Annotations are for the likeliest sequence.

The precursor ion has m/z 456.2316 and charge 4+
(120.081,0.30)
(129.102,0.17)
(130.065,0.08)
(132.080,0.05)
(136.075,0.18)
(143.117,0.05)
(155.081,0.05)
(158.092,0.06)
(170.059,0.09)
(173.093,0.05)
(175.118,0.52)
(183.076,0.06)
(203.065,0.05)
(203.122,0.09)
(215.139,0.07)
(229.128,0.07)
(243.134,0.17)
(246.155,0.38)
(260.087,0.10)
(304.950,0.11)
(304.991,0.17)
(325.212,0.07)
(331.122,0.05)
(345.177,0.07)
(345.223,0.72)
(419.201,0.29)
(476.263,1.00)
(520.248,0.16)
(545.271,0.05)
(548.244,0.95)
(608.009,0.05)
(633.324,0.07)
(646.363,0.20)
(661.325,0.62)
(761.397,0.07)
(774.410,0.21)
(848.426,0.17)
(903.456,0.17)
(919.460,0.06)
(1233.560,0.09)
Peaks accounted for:
ion	m/z
y1 +R	175.118
y2 +A	246.155
y3 +V	345.223
y4 +M	476.263
y6 +GI	646.363
y7 +D	761.397
y8 +S	848.426
y9 +A	919.460
b3 +RFD	419.201
b4 +E	548.244
b5 +I	661.325
b6 +L	774.410
b7 +E	903.456
b11	1233.560
y1-NH3	158.092
y2-NH3	229.128
a4	520.248
int(SD)	203.065
int(EI-CO)	215.139
int(EI)	243.134
int(SDG)	260.087
int(ASDG)	331.122
F immonium	120.081
Candidates: {"RFDEILEASDGIMVAR": 0.99}
Modifications: none
Precursor error: -6.5 ppm
Bonds covered: 13 of 15
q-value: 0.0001
Species: Mus musculus
Order taken from the database: R1-D3

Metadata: Sample: Mus musculus. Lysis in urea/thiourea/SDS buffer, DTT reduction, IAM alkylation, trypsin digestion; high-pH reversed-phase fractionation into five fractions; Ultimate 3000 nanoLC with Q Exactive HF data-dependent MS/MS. Experimental condition: material: male germ cells; fraction: fraction 2. Digestion protease: trypsin. For these measurements the instrument was Q Exactive HF and fragmentation was done by HCD.